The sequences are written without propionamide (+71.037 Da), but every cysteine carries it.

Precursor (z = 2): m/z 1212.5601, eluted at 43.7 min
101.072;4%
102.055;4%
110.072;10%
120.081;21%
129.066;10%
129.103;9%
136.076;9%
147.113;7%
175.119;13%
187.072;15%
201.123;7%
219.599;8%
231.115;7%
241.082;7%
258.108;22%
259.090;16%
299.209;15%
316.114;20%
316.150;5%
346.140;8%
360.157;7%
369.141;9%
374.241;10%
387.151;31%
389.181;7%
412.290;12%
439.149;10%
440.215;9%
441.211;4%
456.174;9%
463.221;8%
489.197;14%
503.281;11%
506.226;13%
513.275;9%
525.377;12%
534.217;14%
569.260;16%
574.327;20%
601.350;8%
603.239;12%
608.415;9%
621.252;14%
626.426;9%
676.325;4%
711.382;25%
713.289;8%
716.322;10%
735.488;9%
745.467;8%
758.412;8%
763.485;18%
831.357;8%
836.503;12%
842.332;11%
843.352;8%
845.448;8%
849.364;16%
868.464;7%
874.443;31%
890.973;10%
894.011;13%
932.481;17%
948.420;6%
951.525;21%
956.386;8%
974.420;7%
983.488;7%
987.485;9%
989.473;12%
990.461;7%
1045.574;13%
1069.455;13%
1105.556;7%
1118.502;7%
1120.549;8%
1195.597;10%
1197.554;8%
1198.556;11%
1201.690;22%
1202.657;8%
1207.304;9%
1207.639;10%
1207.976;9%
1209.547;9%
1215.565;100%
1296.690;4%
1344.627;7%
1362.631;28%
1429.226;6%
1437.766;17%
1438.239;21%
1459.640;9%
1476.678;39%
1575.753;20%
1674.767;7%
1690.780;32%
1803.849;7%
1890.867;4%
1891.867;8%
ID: AGEEFSIDVNFPEDYHAENLK
Estimated probability: 99%
Mods: none; Chemical formula: C108H154N26O38; Intensity explained: 56%; Backbone bonds with an ion: 18 of 20; Observed mass: 2423.106 Da
Peak identities: y1 147.113, y3 374.241, y4 503.281, y5 574.327, y6 711.382, y7 874.443, y8 989.473, y9 1118.502, y10 1215.565, y11 1362.631, y12 1476.678, y13 1575.753, y14 1690.780, y15 1803.849, y16 1890.867, b2 129.066, b3 258.108, b4 387.151, b5 534.217, b6 621.252, b8 849.364, b9 948.420, b11 1209.547, y1-18 129.103, y10-18 1197.554, y10-17 1198.556, y11-18 1344.627, y12-17 1459.640, b4-18 369.141, b6-18 603.239, b7-18 716.322, b8-18 831.357, a2 101.072, a5 506.226, internal GE 187.072, internal SI 201.123, internal GEE 316.114, internal SID 316.150, internal FSID 463.221, internal FPED 489.197, internal PEDYHA 713.289, immonium E 102.055, immonium H 110.072, immonium F 120.081, immonium Y 136.076, y16 M+1 1891.867

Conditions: The sample was digested using trypsin. Spectrometer: Q Exactive.